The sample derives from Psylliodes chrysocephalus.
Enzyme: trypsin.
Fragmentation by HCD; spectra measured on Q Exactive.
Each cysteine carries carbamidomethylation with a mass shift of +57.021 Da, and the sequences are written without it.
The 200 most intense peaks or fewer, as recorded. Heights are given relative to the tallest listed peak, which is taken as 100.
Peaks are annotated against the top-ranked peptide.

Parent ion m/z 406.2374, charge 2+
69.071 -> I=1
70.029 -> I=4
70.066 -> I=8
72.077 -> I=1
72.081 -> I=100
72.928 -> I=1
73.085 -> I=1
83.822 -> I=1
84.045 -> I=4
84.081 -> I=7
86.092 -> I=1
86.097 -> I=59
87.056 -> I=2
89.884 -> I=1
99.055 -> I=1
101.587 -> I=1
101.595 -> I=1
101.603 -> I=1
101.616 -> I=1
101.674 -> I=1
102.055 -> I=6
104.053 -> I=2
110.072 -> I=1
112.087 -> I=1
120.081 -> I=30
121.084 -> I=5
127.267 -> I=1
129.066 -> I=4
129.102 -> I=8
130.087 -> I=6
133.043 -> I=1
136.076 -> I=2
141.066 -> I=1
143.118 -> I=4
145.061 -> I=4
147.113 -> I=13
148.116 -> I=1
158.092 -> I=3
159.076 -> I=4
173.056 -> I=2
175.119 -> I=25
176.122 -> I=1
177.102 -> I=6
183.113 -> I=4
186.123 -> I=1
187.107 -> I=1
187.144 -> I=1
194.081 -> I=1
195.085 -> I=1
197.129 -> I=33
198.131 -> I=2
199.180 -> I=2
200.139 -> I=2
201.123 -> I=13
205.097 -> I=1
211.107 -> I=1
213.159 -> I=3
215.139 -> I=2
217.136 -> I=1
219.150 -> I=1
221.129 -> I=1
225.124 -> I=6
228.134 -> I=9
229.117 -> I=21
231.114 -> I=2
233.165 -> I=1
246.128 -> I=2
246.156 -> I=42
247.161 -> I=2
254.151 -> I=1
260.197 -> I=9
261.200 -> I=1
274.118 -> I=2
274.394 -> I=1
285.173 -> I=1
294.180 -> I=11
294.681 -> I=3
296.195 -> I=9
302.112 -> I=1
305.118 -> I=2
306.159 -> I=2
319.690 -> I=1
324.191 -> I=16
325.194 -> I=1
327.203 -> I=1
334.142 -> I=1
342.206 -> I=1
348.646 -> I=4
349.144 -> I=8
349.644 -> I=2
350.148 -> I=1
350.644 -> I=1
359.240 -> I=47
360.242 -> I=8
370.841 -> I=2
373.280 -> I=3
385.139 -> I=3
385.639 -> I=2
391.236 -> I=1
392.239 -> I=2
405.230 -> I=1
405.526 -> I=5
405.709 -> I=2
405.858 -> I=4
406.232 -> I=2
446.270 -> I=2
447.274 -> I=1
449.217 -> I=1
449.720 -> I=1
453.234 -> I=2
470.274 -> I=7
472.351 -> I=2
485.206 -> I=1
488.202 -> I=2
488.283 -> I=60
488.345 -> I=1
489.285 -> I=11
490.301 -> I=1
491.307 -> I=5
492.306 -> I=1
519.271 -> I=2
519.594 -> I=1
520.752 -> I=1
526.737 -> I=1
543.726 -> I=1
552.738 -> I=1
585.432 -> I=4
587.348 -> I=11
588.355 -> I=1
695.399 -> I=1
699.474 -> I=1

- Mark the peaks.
  immonium V: 72.081
immonium V M+1: 73.085
a1: 84.045
immonium L/I: 86.097
immonium E: 102.055
immonium R-NH3: 112.087
y1-NH3: 158.092
y1: 175.119
y1 M+1: 176.122
a2: 197.129
a2 M+1: 198.131
int(VE-CO): 201.123
int(VE-H2O): 211.107
int(IV): 213.159
b2: 225.124
int(VE): 229.117
y2: 246.156
y2 M+1: 247.161
y5-H2O++: 285.173
y5++: 294.180
y5++ M+1: 294.681
a3: 296.195
b3: 324.191
b3 M+1: 325.194
y6-NH3++: 342.206
y3: 359.240
y3 M+1: 360.242
b4: 453.234
y4-H2O: 470.274
y4: 488.283
y4 M+1: 489.285
y5: 587.348
y5 M+1: 588.355

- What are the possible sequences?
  {"(pyro)-QIVEIAR": "near certain"}

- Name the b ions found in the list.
  b2, b3 and b4.

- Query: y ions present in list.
  y1, y2, y3, y4 and y5.